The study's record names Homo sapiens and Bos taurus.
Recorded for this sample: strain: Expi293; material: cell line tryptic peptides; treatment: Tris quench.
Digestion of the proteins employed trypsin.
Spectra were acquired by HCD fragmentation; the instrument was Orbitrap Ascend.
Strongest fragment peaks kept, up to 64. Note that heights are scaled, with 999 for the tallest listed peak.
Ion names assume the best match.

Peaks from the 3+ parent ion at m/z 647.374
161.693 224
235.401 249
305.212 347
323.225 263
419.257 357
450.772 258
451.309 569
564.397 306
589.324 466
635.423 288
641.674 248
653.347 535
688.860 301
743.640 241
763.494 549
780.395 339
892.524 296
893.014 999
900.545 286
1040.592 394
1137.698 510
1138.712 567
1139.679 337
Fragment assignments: {"451.309": "y1 +K[TMTpro]", "564.397": "y2 +L", "763.494": "y4 +QA", "900.545": "y5 +H", "450.772": "y5++", "419.257": "b1 +[TMTpro]-N", "1040.592": "b6", "589.324": "b7++ +H", "653.347": "b8++ +Q", "688.860": "b9++ +A", "305.212": "cleaved tag"}
Possible sequences:
- [TMTpro]-NPYTIFHQALK[TMTpro]	almost certain
PTMs: a TMTpro tag on the N-terminus and a TMTpro tag on K11 | Elemental formula: C79[13C]14H144N18[15N]4O22 | Matched intensity: 49% | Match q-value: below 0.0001 | Order not fixed by the main ion series: P2-F6